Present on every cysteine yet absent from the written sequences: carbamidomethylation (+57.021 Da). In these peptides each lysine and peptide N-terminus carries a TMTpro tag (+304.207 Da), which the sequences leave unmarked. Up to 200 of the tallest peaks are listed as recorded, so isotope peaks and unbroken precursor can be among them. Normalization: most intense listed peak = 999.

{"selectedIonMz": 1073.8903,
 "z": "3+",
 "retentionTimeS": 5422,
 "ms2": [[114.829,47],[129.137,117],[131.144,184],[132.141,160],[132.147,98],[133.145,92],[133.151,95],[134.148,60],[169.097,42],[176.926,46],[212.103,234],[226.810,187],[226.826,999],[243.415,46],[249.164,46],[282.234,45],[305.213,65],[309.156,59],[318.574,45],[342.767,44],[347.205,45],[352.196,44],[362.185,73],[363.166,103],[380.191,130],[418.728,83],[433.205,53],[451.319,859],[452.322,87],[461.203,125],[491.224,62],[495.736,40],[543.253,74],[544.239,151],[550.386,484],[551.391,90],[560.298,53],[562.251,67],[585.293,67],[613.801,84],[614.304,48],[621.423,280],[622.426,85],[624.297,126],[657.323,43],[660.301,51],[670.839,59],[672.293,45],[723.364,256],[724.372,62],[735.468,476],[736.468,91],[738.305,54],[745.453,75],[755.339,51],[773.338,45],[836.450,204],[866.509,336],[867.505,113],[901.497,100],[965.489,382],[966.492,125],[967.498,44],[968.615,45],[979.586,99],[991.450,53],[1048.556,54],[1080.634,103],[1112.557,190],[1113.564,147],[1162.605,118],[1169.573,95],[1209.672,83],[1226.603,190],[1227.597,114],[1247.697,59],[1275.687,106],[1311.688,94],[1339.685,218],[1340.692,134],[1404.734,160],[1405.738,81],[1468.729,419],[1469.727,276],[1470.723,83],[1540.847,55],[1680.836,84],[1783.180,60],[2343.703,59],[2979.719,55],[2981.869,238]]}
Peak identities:
* 451.32 = y1 +K
* 550.39 = y2 +V
* 621.42 = y3 +A
* 735.47 = y4 +N
* 866.51 = y5 +M
* 979.59 = y6 +L
* 1080.63 = y7 +T
* 1209.67 = y8 +E
* 1540.85 = y11 +PAY
* 624.30 = b3 +GM[+15.9949]D
* 723.36 = b4 +V
* 836.45 = b5 +L
* 965.49 = b6 +E
* 1112.56 = b7 +F
* 1169.57 = b8 +G
* 1226.60 = b9 +G
* 1339.69 = b10 +I
* 1468.73 = b11 +E
* 560.30 = b3-CH4SO
* 901.50 = b6-CH4SO
* 1048.56 = b7-CH4SO
* 1162.61 = b9-CH4SO
* 1275.69 = b10-CH4SO
* 1404.73 = b11-CH4SO
* 1311.69 = a10
* 169.10 = PA internal
* 212.10 = PN internal
* 309.16 = PNP internal
* 380.19 = PNPA internal
* 461.20 = PAYE internal
* 543.25 = PNPAY internal
* 562.25 = PAYET internal
* 672.29 = PNPAYE internal
* 305.21 = intact tag
* 129.14 = tag reporter
* 131.14 = tag reporter
* 132.14 = tag reporter
* 132.15 = tag reporter
* 133.15 = tag reporter
* 133.15 = tag reporter
* 134.15 = tag reporter
* 452.32 = y1 13C
* 551.39 = y2 13C
* 622.43 = y3 13C
* 724.37 = b4 13C
* 736.47 = y4 13C
* 867.51 = y5 13C
* 966.49 = b6 13C
* 967.50 = b6 13C2
* 1113.56 = b7 13C
* 1227.60 = b9 13C
* 1340.69 = b10 13C
* 1405.74 = b11-CH4SO 13C
* 1469.73 = b11 13C
* 1470.72 = b11 13C2
Ranking: {"GM[+15.9949]DVLEFGGIEPNPAYETLMNAVK": "99%"}
Modified residues: oxidation on M2
Formula: C131[13C]14H229N29[15N]4O44S2
Calculated mass: 3218.6489 Da
Error: +0.1 ppm
Share of listed intensity explained: 72%
Cleavages seen: 18 of 23
Residues the ladder does not order: G1-D3, P12-N13, P14-Y16

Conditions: The sample was digested using trypsin. Mass spectrometer: Orbitrap Fusion Lumos.